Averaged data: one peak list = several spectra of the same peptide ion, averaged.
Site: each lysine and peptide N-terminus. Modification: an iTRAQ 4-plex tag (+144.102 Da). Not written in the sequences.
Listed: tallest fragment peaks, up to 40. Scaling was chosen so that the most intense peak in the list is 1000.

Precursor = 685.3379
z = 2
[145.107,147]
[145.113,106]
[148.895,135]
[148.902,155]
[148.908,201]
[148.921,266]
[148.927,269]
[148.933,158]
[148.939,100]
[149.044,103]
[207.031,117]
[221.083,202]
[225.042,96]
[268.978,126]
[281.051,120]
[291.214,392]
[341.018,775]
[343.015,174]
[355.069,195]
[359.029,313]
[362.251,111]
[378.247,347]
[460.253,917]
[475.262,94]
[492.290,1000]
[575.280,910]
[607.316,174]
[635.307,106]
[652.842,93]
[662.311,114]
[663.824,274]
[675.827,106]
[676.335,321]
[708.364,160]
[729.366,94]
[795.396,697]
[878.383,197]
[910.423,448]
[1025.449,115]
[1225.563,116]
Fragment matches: whole tag (145.107); y1 (291.214); y2 (378.247); b3 (460.253); y3-NH3 (475.262); y3 (492.290); b4 (575.280); y4 (607.316); b5 (662.311); p-H2O(2+) (676.335); y5 (708.364); y6 (795.396); b7 (878.383); y7 (910.423); y8 (1025.449)
Putative peptide: SIDDSTDNSK (prob. 99%)

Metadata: The sample derives from Plasmodium falciparum. The experiment used HCD for fragmentation.